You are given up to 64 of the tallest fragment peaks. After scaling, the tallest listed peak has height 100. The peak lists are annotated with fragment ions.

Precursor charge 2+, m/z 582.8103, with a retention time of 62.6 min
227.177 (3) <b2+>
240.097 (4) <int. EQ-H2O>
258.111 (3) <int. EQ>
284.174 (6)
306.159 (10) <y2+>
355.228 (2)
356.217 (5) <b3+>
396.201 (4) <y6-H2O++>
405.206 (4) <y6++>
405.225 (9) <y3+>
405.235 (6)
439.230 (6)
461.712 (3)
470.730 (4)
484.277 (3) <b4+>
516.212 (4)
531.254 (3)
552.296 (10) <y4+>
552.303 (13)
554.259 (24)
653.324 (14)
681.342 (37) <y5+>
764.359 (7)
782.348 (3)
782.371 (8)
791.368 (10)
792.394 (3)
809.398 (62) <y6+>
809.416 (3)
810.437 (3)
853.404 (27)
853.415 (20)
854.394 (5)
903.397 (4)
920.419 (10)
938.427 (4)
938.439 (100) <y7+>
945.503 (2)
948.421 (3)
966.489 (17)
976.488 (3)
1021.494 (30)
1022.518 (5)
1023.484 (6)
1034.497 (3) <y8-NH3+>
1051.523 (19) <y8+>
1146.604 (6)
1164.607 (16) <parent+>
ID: LLEQEFVMR
Posterior probability: 99%
Mods: none; Molecular formula: C52H85N13O15S; Theoretical neutral mass: 1163.6009 Da; Share of listed intensity explained: 53%; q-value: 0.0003; Measured neutral mass: 1163.606 Da

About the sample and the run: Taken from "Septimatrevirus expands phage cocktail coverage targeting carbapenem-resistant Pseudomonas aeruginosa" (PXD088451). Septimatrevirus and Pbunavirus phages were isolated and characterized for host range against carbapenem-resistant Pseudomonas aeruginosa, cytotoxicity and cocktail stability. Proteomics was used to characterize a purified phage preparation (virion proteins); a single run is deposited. Proteolysis: trypsin. Tandem mass spectra were obtained on timsTOF HT.